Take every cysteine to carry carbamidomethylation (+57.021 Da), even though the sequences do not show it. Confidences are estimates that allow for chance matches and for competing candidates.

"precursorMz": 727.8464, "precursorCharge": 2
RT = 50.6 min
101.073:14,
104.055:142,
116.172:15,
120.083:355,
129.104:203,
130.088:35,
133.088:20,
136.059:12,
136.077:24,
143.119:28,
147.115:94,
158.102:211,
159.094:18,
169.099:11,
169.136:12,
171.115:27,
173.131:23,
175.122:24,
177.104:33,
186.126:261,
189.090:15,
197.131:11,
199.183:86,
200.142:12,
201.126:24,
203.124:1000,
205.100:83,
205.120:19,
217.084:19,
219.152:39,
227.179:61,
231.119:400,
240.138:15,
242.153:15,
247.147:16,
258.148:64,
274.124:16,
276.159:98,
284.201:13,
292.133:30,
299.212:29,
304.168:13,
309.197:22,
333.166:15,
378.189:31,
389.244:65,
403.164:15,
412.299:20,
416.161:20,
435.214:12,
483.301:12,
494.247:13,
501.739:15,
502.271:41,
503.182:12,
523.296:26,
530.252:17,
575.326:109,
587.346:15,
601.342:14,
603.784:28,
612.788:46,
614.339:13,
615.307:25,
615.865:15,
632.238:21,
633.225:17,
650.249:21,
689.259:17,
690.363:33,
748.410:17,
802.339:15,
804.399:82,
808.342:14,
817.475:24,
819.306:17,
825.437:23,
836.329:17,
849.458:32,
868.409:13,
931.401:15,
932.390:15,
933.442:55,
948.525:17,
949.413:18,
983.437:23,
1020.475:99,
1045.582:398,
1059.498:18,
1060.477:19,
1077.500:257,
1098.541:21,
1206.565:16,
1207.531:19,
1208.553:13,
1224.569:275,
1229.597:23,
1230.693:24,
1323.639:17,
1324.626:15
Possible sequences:
1) MVFGSENDWIEK 0.99
Monoisotopic mass: 1453.6548 Da; Backbone bonds with an ion: 10 of 11; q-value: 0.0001; Neutral mass: 1453.678 Da
Explained peaks: 147.115 [y1 +K]; 276.159 [y2 +E]; 389.244 [y3 +I]; 575.326 [y4 +W]; 804.399 [y6 +ND]; 933.442 [y7 +E]; 1020.475 [y8 +S]; 1077.500 [y9 +G]; 1224.569 [y10 +F]; 612.788 [y10^2]; 1323.639 [y11 +V]; 231.119 [b2 +MV]; 378.189 [b3 +F]; 435.214 [b4 +G]; 129.104 [y1-H2O]; 130.088 [y1-NH3]; 258.148 [y2-H2O]; 501.739 [y8-H2O^2]; 1060.477 [y9-NH3]; 530.252 [y9-H2O^2]; 1206.565 [y10-H2O]; 603.784 [y10-H2O^2]; 203.124 [a2]; 177.104 [int. FG-CO]; 189.090 [int. SE-CO]; 205.100 [int. FG]; 217.084 [int. SE]; 219.152 [int. VF-CO]; 247.147 [int. VF]; 274.124 [int. FGS-H2O]; 292.133 [int. FGS]; 304.168 [int. VFG]; 416.161 [int. NDW]; 104.055 [imm(M)]; 120.083 [imm(F)]; 159.094 [imm(W)]

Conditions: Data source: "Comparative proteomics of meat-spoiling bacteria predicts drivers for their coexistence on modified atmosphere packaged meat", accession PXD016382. Protease used: trypsin. The instrument was Q Exactive HF-X, and the fragmentation method was HCD.